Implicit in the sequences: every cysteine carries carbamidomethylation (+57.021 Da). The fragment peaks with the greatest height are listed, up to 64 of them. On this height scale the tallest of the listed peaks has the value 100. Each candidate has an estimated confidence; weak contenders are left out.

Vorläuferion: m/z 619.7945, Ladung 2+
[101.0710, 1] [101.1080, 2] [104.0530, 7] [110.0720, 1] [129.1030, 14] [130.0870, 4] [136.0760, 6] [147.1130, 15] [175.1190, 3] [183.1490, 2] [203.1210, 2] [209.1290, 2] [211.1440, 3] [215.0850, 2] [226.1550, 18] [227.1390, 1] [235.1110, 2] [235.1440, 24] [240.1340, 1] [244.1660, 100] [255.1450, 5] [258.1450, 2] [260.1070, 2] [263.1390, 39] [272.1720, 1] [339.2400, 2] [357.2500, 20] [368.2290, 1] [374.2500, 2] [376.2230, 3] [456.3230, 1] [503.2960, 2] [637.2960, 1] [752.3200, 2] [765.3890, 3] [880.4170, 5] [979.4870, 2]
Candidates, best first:
1. GAMVDFDEARK (prob. 0.90)
Mods: none | Molecular formula: C52H83N15O18S | Theoretical neutral mass: 1237.5761 Da | Error: -1.4 ppm | Intensity explained: 19% | Cleavages seen: 6 of 10 | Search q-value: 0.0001 | Source protein: Eukaryotic translation initiation factor 3 subunit A (eif3a, Q7RWT1) | Location: 361-371 | Species: Neurospora crassa | Neutral mass: 1237.574 Da
Fragment annotation:
* 101.0710 = a2
* 101.1080 = Imm-K
* 104.0530 = Imm-M
* 129.1030 = y1-H2O
* 130.0870 = y1-NH3
* 147.1130 = y1
* 260.1070 = b3
* 374.2500 = y3
* 503.2960 = y4
* 765.3890 = y6
* 880.4170 = y7
* 979.4870 = y8

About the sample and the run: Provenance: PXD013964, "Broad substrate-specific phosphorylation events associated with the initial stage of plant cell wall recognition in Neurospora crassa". Sample: Neurospora crassa. Recorded for this sample: strain: FGSC 2489; genotype: wild type; medium: Vogel's salts, pre-grown on 2% sucrose; treatment: D-galacturonic acid + L-rhamnose; dose: 1 mM each; time: 2 minute. The digest was prepared with trypsin. MS/MS acquired on Q Exactive.